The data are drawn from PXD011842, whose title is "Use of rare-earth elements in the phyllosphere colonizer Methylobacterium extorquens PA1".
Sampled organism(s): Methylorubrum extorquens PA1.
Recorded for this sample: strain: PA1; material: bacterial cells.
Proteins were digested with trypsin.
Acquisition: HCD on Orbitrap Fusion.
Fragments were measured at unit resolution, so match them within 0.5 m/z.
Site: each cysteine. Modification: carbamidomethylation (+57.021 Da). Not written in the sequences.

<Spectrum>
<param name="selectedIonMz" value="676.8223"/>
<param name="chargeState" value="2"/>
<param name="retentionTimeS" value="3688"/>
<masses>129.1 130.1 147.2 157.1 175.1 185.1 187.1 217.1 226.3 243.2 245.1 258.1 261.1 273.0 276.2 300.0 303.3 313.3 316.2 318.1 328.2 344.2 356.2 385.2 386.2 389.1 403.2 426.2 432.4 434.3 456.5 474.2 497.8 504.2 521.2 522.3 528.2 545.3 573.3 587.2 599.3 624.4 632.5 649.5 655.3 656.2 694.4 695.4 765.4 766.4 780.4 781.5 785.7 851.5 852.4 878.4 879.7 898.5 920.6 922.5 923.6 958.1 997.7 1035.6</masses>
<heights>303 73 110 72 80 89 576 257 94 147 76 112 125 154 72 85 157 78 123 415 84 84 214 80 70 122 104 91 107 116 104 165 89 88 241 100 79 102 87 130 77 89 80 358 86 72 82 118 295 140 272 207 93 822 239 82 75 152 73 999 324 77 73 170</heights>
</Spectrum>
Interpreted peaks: 147.2 [y1], 303.3 [y3], 434.3 [y4], 521.2 [y5], 649.5 [y6], 780.4 [y7], 851.5 [y8], 922.5 [y9], 1035.6 [y10], 187.1 [b2], 318.1 [b3], 573.3 [b6], 129.1 [y1-H2O], 403.2 [a4], 474.2 [a5], 522.3 [y5 13C], 852.4 [y8 13C], 923.6 [y9 13C]
Match: GEMLAAMQSMGVK, probability 99%
Formula: C55H97N15O18S3 | Monoisotopic mass: 1351.6298 Da | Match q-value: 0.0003 | Protein: Glutamine synthetase (glnA, A0A1S1P5A7) | Species: Methylorubrum extorquens